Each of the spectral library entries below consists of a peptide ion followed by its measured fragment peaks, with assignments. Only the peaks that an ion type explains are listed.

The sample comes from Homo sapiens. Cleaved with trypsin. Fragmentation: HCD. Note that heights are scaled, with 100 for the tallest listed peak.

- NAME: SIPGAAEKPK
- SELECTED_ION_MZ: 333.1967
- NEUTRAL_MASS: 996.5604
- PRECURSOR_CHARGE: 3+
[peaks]
127.088 | 5 "internal-PG-CO",
129.103 | 18 "y1-H2O+",
155.083 | 15 "internal-PG",
173.130 | 100 "a2+",
200.104 | 4 "internal-GAA",
201.089 | 3 "internal-AE",
201.125 | 10 "b2+",
226.120 | 9 "internal-PGA",
226.156 | 7 "y2-H2O+",
240.136 | 8 "internal-EK-H2O",
244.167 | 16 "y2+",
258.146 | 3 "internal-EK",
266.490 | 11 "y8+++",
297.158 | 6 "internal-PGAA",
329.148 | 9 "internal-GAAE",
372.263 | 5 "y3+",
390.227 | 7 "y8-H2O++",
399.232 | 42 "y8++",
426.201 | 4 "internal-PGAAE",
501.307 | 4 "y4+",
554.297 | 5 "internal-PGAAEK",
572.346 | 8 "y5+",
643.382 | 11 "y6+",
700.404 | 38 "y7+"
Chance of being right: 99%

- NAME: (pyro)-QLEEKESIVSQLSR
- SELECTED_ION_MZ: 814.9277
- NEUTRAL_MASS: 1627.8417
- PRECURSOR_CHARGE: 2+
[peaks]
102.055 | 27 "immonium E",
175.119 | 25 "y1+",
197.128 | 11 "a2+",
225.123 | 20 "b2+",
240.134 | 46 "internal-EK-H2O",
241.081 | 15 "internal-EE-H2O",
258.144 | 17 "internal-EK",
259.092 | 26 "internal-EE",
262.150 | 27 "y2+",
326.171 | 9 "a3+",
354.165 | 28 "b3+",
369.176 | 12 "internal-EEK-H2O",
375.234 | 19 "y3+",
387.186 | 8 "internal-EEK",
483.208 | 12 "b4+",
503.293 | 15 "y4+",
573.826 | 49 "y10++",
590.325 | 81 "y5+",
611.302 | 9 "b5+",
629.344 | 8 "y11-H2O++",
638.348 | 30 "y11++",
689.393 | 79 "y6+",
722.334 | 19 "b6-H2O+",
740.345 | 44 "b6+",
802.477 | 30 "y7+",
805.922 | 36 "parent-H2O++",
827.376 | 13 "b7+",
889.508 | 100 "y8+",
922.449 | 7 "b8-H2O+",
940.461 | 9 "b8+",
1018.551 | 95 "y9+",
1039.530 | 7 "b9+",
1146.645 | 17 "y10+"
Chance of being right: 99%